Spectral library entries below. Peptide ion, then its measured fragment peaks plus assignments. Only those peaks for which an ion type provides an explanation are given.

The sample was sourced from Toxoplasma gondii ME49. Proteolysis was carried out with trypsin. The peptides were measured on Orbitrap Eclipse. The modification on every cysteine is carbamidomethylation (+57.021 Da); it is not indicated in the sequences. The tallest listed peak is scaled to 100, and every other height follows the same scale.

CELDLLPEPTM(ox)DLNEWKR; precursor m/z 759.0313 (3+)
133.0424, 17 a1 | 171.1129, 13 PT-CO internal | 175.1189, 26 y1 | 181.0974, 8 PT-H2O internal | 199.1075, 30 PT internal |
201.1237, 16 LD-CO internal | 227.1030, 30 PE internal | 229.1185, 22 LD internal | 262.0861, 51 a2 | 290.0811, 86 b2 |
342.2031, 29 LDL internal | 403.1660, 30 b3 | 489.2939, 15 y3 | 500.1833, 11 b4-H2O | 518.1945, 43 b4 |
604.7928, 10 y9 2+ | 613.2714, 10 b5-H2O | 621.3187, 39 y10-CH4SO 2+ | 631.2808, 18 b5 | 644.3082, 15 y10-H2O 2+ |
653.3184, 100 y10 2+ | 709.3323, 10 y11-NH3 2+ | 716.3639, 9 a6 | 717.8402, 9 y11 2+ | 732.3801, 15 y5 |
734.3655, 20 y12-CH4SO 2+ | 734.8717, 20 y12-CH4SO 2+ 13C | 744.3611, 9 b6 | 757.3559, 10 y12-H2O 2+ | 766.3668, 88 y12 2+ |
766.8682, 96 y12 2+ 13C | 790.9103, 15 y13-CH4SO 2+ | 814.3992, 8 y13-NH3 2+ | 822.9091, 21 y13 2+ | 845.4647, 21 y6 |
1043.5277, 15 y8-CH4SO | 1107.5280, 15 y8 | 1208.5664, 7 y9 | 1241.6306, 42 y10-CH4SO | 1305.6274, 46 y10 |
1467.7258, 23 y12-CH4SO | 1531.7214, 32 y12
Estimated probability: 99%

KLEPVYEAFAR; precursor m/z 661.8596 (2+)
101.1067, 2 a1 | 120.0801, 1 immonium F | 136.0749, 2 immonium Y | 169.1331, 2 PV-CO internal | 175.1184, 3 y1 |
197.1278, 2 PV internal | 224.1752, 4 b2-H2O | 225.1596, 3 b2-NH3 | 242.1859, 5 b2 | 343.2344, 1 a3 |
353.2177, 10 b3-H2O | 354.2025, 2 b3-NH3 | 371.2284, 14 b3 | 393.2229, 2 y3 | 464.2617, 7 y4 |
476.7472, 4 y8 2+ | 560.2745, 1 PVYEA internal | 593.3033, 6 y5 | 652.8506, 1 prec-H2O 2+ | 653.3456, 3 prec-NH3 2+ |
756.3671, 14 y6 | 855.4357, 6 y7 | 930.4874, 1 b8 | 934.4754, 1 y8-H2O | 935.4632, 2 y8-NH3 |
952.4872, 100 y8 | 1063.5164, 5 y9-H2O | 1081.5311, 40 y9 | 1194.6145, 24 y10
Estimated probability: 99%

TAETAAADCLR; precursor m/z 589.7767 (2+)
84.0441, 14 immonium E-H2O | 86.0960, 45 immonium L/I | 102.0545, 10 immonium E | 145.0968, 69 a2 | 173.0919, 68 b2 |
175.1187, 46 y1 | 201.0870, 8 AE internal | 284.1246, 14 b3-H2O | 302.1382, 57 b3 | 448.2347, 31 y3 |
563.2639, 35 y4 | 580.7770, 10 prec-H2O 2+ | 634.2998, 70 y5 | 705.3364, 100 y6 | 776.3718, 95 y7 |
877.4198, 94 y8 | 988.4490, 20 y9-H2O | 1006.4652, 61 y9
Estimated probability: 99%